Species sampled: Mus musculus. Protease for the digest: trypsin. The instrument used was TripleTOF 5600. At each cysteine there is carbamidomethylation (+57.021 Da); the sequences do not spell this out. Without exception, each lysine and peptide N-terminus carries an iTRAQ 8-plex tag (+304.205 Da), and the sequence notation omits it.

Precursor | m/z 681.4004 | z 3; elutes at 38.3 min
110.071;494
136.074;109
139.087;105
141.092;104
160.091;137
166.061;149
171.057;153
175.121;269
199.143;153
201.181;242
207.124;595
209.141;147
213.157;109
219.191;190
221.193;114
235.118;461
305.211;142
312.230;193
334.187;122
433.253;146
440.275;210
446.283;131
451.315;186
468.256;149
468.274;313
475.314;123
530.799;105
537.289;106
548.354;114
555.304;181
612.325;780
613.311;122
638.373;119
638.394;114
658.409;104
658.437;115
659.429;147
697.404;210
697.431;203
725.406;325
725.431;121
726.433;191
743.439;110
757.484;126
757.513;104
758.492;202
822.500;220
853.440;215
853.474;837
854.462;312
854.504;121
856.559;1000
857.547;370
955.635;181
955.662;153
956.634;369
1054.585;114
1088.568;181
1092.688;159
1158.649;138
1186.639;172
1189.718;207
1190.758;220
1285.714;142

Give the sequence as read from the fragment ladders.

The neutral mass is 2041.179 Da for the 3+ precursor at m/z 681.4004.

Series: y; read from: C-terminus; start: water plus a proton (19.018):
y1 175.121: +156.103 = R
y? 658.437: +483.316 = an unassigned stretch
y? 856.559: +198.122 = maybe V + V
y? 955.635: +99.076 = V
y? 1092.688: +137.053 = H
Subtracting the last y ion from MH+: 949.50 = an unassigned stretch

b ladder (N-terminus first), start = proton (1.007):
b1 468.274: +467.267 = Y with the terminal +304.21
b2 555.304: +87.030 = S
b3 612.325: +57.021 = G
b4 725.406: +113.081 = L/I
b5 853.474: +128.068 = Q
b? 1186.639: +333.165 = a gap, perhaps F + W
b? 1285.714: +99.075 = V

Given the precursor mass, the b ion at 853.474 and the y ion at 1092.688 break bonds that are 97.03 apart: P
Given the precursor mass, the b ion at 1285.714 and the y ion at 658.437 break bonds that are 99.04 apart: V

Together the steps give YSGLQPHVVV[483.316 Da]R, with each open stretch written as its mass. I and L are not distinguished.

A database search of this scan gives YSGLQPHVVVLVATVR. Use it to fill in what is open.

- LVATV: calculated 483.306, observed 483.316
Whole peptide: calculated 2041.199 Da, measured 2041.179.

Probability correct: 0.99
Ion assignments: {"imm. H": 110.071, "imm. Y": 136.074, "y1": 175.121, "int VV": 199.143, "int PH-CO": 207.124, "int VL": 213.157, "int PH": 235.118, "intact tag": 305.211, "int PHV": 334.187, "int PHVV": 433.253, "a1": 440.275, "b1": 468.274, "b2-H2O": 537.289, "b2": 555.304, "b3": 612.325, "y6": 658.437, "b4": 725.406, "y7": 757.484, "b5": 853.474, "y8": 856.559, "y9": 955.635, "y10": 1092.688, "a8": 1158.649, "b8": 1186.639, "y11": 1189.718, "b9": 1285.714}